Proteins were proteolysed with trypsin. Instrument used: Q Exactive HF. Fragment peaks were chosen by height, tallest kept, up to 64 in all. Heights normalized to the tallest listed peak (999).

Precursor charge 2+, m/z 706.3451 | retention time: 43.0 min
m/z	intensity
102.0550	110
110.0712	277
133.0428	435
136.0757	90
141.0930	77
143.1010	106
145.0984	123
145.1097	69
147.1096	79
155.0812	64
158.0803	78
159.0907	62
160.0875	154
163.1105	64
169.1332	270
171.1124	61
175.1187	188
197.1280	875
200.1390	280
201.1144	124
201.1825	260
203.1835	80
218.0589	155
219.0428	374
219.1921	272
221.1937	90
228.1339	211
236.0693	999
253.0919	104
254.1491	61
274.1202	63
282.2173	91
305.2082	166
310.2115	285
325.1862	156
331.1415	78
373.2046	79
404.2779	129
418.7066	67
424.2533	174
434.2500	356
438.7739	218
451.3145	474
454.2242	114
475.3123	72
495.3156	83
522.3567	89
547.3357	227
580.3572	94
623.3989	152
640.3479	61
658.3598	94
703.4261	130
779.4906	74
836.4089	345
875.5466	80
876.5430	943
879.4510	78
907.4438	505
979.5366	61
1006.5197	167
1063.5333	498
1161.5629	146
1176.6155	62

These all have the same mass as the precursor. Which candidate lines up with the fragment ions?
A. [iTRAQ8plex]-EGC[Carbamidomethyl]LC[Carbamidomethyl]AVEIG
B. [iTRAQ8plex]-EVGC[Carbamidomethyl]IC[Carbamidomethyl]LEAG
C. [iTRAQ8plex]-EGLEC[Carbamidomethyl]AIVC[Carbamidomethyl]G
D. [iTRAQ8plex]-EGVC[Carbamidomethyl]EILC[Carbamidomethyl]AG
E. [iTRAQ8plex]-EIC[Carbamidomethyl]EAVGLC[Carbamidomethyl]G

Option E. Matches (b and y ions) = 1 for A, 1 for B, 3 for C, 1 for D and 8 for E.

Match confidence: confident, 99%
Ion assignments: 102.0550 imm(E), 133.0428 imm(C(cam)), 218.0589 y2-18, 228.1339 internal AVG, 236.0693 y2, 305.2082 tag ion, 331.1415 y3-18, 434.2500 b1, 547.3357 b2, 836.4089 b4, 879.4510 a5, 907.4438 b5, 1006.5197 b6, 1063.5333 b7, 1176.6155 b8